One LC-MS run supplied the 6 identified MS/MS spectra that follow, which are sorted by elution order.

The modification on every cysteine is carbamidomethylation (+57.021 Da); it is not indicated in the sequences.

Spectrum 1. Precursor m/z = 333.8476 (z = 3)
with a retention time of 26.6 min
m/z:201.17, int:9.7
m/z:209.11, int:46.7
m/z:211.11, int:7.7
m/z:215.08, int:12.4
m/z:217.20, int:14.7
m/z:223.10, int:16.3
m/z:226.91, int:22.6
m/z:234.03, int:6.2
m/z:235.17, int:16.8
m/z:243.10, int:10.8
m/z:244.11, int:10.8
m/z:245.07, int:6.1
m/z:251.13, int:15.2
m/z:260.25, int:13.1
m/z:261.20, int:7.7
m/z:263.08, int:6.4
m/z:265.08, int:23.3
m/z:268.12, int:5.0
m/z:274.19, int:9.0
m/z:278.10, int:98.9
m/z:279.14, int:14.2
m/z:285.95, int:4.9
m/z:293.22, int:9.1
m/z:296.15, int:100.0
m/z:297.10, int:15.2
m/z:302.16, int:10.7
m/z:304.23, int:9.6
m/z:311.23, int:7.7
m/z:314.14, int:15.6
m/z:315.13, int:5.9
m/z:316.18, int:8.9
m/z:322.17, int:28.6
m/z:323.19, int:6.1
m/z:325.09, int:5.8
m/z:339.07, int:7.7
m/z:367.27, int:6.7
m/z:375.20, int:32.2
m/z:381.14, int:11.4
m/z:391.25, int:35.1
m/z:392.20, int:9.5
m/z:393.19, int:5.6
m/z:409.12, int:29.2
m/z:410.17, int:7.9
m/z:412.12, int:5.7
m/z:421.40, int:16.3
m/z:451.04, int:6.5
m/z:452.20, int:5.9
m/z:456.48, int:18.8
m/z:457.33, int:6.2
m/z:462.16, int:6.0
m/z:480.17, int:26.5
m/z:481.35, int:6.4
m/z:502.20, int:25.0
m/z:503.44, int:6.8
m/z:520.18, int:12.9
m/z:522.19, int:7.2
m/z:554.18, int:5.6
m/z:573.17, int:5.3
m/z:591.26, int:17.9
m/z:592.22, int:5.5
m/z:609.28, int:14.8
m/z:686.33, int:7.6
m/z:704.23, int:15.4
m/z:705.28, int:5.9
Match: SAHIAELMK
ID confidence: 99%
PTMs: none | Elemental formula: C43H74N12O13S | Cleavages seen: 5 of 8 | Order not fixed by the main ion series: S1-A2, H3-I4, M8-K9
Fragment ions: y2 at 278.10; y3 at 391.25; y4 at 520.18; y5 at 591.26; y7²⁺ at 421.40; b4 at 409.12; b5 at 480.17; b6 at 609.28; a3 at 268.12; b3 or y5²⁺ at 296.15; y6 or b7-H2O at 704.23; y3+i at 392.20; b4+i at 410.17; b5+i at 481.35; y5+i at 592.22

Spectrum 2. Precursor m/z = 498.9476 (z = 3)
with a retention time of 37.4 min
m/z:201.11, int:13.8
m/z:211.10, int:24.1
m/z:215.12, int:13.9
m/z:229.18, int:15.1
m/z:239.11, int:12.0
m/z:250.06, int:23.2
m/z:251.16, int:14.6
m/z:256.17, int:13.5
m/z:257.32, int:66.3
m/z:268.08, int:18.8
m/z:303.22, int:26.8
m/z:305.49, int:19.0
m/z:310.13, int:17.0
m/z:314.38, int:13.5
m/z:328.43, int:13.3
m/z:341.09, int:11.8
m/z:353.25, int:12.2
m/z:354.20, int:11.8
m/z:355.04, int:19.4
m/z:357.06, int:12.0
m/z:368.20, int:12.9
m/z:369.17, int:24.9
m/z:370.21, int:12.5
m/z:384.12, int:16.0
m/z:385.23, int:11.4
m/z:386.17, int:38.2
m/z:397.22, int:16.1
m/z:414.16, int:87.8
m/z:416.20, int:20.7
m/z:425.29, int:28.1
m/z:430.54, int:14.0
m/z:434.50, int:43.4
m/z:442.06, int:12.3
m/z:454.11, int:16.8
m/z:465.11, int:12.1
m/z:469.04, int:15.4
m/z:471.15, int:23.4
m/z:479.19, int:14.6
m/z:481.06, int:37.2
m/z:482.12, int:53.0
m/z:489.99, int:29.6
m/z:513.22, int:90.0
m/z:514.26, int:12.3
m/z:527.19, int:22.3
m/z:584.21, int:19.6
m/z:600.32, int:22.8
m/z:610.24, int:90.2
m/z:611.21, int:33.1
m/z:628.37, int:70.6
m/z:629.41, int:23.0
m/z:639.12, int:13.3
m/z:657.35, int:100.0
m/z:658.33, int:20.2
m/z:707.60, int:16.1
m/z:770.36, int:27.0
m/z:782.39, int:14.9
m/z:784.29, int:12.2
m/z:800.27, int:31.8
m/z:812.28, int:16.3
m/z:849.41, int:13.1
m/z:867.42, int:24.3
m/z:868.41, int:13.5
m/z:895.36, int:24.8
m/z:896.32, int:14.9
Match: LGAGTDIPIGSPIAGR
ID confidence: 90%
PTMs: none | Elemental formula: C65H111N19O21 | Cleavages seen: 7 of 15 | Order not fixed by the main ion series: L1-I7, A14-R16
Fragment ions: y3 at 303.22; y4 at 416.20; y5 at 513.22; y5²⁺ at 257.32; y6 at 600.32; y7 at 657.35; y8 at 770.36; y8²⁺ at 386.17; y9 at 867.42; y9²⁺ at 434.50; b7 at 628.37; b10 at 895.36; b7-H2O at 610.24; y5+i at 514.26; b7-H2O+i at 611.21; b7+i at 629.41; y7+i at 658.33; y9+i at 868.41; b10+i at 896.32

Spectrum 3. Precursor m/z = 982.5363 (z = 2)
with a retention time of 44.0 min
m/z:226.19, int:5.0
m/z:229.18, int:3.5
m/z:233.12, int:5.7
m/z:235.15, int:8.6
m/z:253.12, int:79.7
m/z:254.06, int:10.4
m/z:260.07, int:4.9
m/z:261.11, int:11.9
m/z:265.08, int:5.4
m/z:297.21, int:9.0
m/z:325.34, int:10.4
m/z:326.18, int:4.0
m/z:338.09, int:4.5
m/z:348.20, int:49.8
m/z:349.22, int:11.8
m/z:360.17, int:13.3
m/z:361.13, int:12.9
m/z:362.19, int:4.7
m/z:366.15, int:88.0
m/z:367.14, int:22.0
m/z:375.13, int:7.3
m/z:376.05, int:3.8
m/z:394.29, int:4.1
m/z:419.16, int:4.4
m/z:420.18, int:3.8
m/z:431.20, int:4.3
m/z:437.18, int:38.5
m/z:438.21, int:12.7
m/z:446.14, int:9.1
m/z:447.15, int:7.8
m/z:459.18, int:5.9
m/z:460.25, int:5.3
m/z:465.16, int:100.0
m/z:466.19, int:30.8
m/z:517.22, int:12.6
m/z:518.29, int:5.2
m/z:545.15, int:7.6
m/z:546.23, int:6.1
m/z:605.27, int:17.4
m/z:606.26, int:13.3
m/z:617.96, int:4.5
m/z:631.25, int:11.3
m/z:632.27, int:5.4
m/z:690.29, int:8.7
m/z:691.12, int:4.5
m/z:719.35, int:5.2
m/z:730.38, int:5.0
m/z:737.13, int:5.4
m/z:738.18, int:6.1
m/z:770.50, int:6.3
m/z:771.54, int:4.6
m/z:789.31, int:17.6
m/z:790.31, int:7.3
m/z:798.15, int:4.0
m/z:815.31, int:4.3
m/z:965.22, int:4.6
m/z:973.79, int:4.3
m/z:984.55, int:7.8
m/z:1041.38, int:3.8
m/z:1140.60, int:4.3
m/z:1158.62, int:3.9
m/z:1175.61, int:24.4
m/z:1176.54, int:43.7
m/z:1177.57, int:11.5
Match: HDLVPAGVPYNAVNGVTLK
ID confidence: 99%
PTMs: none | Elemental formula: C89H142N24O26 | Cleavages seen: 11 of 18 | Order not fixed by the main ion series: H1-D2, P5-G7, P9-A12, L18-K19
Fragment ions: y2 at 260.07; y3 at 361.13; y4 at 460.25; y5 at 517.22; y6 at 631.25; y7 at 730.38; y11 at 1175.61; b2 at 253.12; b3 at 366.15; b4 at 465.16; b7 at 690.29; b8 at 789.31; y11-NH3 at 1158.62; b2-H2O at 235.15; b3-H2O at 348.20; a3 at 338.09; a4 at 437.18; a6 at 605.27; b3+i at 367.14; b4+i at 466.19; y5+i at 518.29; y6+i at 632.27; b7+i at 691.12; b8+i at 790.31

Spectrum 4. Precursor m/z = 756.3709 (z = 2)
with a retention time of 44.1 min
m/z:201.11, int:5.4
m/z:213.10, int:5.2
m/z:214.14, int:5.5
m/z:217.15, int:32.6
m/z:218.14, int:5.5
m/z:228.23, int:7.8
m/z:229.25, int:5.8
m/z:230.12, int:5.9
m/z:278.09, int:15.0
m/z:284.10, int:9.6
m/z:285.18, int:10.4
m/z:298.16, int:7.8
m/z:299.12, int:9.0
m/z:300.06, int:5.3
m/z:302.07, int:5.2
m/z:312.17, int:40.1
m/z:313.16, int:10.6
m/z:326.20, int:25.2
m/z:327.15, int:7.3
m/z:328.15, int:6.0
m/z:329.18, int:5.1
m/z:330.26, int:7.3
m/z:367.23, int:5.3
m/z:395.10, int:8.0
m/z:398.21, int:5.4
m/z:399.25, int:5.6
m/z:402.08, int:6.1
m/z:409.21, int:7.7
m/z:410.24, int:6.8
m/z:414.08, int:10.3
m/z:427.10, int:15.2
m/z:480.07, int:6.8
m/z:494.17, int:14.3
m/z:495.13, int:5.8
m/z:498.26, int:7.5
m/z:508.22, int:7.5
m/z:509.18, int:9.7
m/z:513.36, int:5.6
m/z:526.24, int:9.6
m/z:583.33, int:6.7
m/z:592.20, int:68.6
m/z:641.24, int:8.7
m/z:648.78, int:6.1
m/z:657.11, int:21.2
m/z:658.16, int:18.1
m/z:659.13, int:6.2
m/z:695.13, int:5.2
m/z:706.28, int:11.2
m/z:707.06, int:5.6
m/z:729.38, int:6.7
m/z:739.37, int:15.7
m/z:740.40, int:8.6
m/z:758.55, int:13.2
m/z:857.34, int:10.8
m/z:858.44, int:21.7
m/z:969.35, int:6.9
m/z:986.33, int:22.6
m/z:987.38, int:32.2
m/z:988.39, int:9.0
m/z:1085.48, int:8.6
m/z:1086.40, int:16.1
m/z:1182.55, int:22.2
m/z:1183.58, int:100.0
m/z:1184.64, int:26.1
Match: DTIPVETVYSEMK
ID confidence: 98%
PTMs: none | Elemental formula: C66H106N14O24S | Cleavages seen: 8 of 12 | Order not fixed by the main ion series: D1-T2, T7-V8, S10-E11, M12-K13
Fragment ions: y2 at 278.09; y4 at 494.17; y5 at 657.11; y7 at 857.34; y8 at 986.33; y9 at 1085.48; y10 at 1182.55; y10²⁺ at 592.20; b2 at 217.15; b3 at 330.26; b4 at 427.10; b5 at 526.24; y8-NH3 at 969.35; b3-H2O at 312.17; b4-H2O at 409.21; b5-H2O at 508.22; a3 at 302.07; a4 at 399.25; a5 at 498.26; y4+i at 495.13

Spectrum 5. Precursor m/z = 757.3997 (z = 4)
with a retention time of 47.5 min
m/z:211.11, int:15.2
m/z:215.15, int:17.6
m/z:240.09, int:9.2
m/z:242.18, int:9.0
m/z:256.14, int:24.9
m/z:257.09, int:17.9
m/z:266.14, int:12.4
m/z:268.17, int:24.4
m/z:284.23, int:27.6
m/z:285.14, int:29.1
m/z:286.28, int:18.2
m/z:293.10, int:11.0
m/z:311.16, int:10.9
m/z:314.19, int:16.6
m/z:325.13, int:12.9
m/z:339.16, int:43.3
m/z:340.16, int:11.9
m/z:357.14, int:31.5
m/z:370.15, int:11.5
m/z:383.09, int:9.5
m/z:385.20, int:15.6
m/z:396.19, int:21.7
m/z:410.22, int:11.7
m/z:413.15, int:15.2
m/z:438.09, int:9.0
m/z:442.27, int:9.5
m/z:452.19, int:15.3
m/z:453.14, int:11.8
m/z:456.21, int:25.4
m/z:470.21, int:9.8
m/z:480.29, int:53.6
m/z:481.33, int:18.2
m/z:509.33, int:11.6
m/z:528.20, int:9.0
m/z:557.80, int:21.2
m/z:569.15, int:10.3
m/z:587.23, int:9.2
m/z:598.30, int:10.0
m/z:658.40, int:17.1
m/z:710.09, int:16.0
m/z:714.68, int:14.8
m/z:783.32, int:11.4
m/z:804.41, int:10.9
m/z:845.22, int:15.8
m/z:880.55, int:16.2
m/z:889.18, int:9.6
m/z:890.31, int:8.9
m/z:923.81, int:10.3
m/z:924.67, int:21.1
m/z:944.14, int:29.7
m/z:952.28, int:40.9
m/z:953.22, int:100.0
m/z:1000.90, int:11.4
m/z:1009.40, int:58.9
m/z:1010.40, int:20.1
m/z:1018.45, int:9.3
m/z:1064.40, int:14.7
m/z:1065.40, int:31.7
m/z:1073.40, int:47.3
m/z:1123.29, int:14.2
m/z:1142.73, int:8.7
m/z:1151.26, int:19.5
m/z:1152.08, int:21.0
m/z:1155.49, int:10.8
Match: AALTLGAQGVQIGSAFLICHESNAHPVHK
ID confidence: 99%
PTMs: only the fixed ones | Elemental formula: C133H212N40O39S | Cleavages seen: 18 of 28 | Order not fixed by the main ion series: A1-L3, G6-A7, F16-I18, E21-H25, H28-K29
Fragment ions: y2 at 284.23; y3 at 383.09; y4 at 480.29; y9 at 1018.45; y10 at 1155.49; y11²⁺ at 658.40; y14²⁺ at 845.22; y15²⁺ at 880.55; y16²⁺ at 923.81; y17²⁺ at 952.28; y18²⁺ at 1009.40; y19²⁺ at 1073.40; y21²⁺ at 1151.26; b3 at 256.14; b4 at 357.14; b5 at 470.21; b7 at 598.30; b9 at 783.32; y2-H2O at 266.14; b4-H2O at 339.16; b5-H2O at 452.19; b6-H2O at 509.33; y4+i at 481.33

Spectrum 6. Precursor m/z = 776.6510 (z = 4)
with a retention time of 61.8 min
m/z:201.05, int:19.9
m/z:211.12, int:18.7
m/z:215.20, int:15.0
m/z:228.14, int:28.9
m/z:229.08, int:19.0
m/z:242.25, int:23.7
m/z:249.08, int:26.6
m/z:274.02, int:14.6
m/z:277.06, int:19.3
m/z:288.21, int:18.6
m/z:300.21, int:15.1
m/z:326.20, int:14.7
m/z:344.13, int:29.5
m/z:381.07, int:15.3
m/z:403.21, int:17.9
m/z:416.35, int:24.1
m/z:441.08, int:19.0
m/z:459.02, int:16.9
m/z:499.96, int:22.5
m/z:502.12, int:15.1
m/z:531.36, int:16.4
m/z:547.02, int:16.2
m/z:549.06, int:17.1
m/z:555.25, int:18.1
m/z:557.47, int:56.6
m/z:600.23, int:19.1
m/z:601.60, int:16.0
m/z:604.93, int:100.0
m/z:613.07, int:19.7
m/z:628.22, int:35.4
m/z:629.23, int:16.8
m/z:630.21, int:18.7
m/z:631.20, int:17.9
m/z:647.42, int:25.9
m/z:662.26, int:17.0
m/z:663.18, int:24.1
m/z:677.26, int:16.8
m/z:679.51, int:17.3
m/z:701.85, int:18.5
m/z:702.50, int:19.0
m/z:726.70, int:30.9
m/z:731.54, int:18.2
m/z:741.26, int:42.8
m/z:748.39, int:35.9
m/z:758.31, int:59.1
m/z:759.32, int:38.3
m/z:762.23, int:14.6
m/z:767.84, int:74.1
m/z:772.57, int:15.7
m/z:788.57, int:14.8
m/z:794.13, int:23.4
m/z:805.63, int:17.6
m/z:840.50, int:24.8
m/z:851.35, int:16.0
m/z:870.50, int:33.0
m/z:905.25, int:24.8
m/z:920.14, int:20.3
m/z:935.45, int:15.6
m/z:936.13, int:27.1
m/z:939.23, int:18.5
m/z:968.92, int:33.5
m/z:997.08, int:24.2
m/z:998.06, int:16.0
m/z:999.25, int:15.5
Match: LSVGVEHADDLEHDFEQALKEIAPVSVR
ID confidence: 99%
PTMs: none | Elemental formula: C136H215N37O46 | Cleavages seen: 12 of 27 | Order not fixed by the main ion series: L1-S2, G4-E12, F15-A18, P24-S26, V27-R28
Fragment ions: y2 at 274.02; y5 at 557.47; y6 at 628.22; y7 at 741.26; y8 at 870.50; y9²⁺ at 499.96; y14²⁺ at 794.13; y15²⁺ at 851.35; y16²⁺ at 920.14; y26³⁺ at 968.92; b2 at 201.05; b3 at 300.21; b13²⁺ at 701.85; b18²⁺ at 997.08; y3-NH3 at 344.13; y6+i at 629.23

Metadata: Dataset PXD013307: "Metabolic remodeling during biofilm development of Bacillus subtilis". The sample material stems from Bacillus subtilis subsp. subtilis NCIB 3610 = ATCC 6051 = DSM 10. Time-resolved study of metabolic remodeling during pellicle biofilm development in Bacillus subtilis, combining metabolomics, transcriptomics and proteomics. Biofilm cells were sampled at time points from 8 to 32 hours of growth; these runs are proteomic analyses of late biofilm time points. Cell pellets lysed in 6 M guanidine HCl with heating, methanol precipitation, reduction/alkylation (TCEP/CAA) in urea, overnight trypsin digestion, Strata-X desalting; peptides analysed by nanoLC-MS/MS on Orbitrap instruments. Sample details: strain: NCIB 3610; material: pellicle biofilm cells; time: 32 h. Digestion: trypsin. The data were collected using HCD fragmentation. MS2 resolution: low (0.5 m/z tolerance).